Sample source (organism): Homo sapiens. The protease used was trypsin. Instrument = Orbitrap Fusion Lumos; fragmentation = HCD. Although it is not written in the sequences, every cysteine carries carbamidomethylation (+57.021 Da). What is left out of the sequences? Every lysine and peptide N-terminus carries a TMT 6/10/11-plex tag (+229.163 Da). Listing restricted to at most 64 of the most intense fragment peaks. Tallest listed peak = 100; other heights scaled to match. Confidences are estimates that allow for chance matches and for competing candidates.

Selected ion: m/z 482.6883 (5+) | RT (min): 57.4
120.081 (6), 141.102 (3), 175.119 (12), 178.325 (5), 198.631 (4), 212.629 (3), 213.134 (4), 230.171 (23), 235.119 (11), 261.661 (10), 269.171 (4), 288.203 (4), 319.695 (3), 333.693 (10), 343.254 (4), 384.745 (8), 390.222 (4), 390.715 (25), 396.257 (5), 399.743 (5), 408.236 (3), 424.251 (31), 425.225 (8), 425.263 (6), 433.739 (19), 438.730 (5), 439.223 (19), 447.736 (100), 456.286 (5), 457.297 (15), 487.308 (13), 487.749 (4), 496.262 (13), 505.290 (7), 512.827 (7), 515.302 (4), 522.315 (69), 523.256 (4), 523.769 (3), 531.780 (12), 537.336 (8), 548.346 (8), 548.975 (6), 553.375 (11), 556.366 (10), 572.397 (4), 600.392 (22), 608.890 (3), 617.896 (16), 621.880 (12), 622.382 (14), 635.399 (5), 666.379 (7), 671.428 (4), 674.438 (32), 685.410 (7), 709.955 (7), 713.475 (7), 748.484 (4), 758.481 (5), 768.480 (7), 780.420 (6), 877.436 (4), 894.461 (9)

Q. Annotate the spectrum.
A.
- 175.12: y1 +R
- 288.20: y2 +I
- 425.26: y3 +H
- 213.13: y3²⁺
- 522.32: y4 +P
- 261.66: y4²⁺
- 635.40: y5 +L
- 748.48: y6 +L
- 553.38: y7²⁺ +K
- 617.90: y8²⁺ +E
- 674.44: y9²⁺ +L
- 709.96: y10²⁺ +A
- 758.48: y11²⁺ +P
- 424.25: b2 +GH
- 212.63: b2²⁺
- 537.34: b3 +L
- 269.17: b3²⁺
- 666.38: b4 +E
- 333.69: b4²⁺
- 780.42: b5 +N
- 390.72: b5²⁺
- 894.46: b6 +N
- 447.74: b6²⁺
- 496.26: b7²⁺ +P
- 531.78: b8²⁺ +A
- 408.24: y3-NH3
- 505.29: y4-NH3
- 608.89: y8-H2O²⁺
- 877.44: b6-NH3
- 438.73: b6-H2O²⁺
- 439.22: b6-NH3²⁺
- 487.75: b7-NH3²⁺
- 396.26: a2
- 235.12: PH internal
- 487.31: EK internal
- 600.39: LEK internal
- 671.43: ALEK internal
- 713.48: LEKL internal
- 768.48: PALEK internal
- 230.17: intact tag

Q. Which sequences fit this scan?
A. GHLENNPALEKLLPHIR [firm, 99%]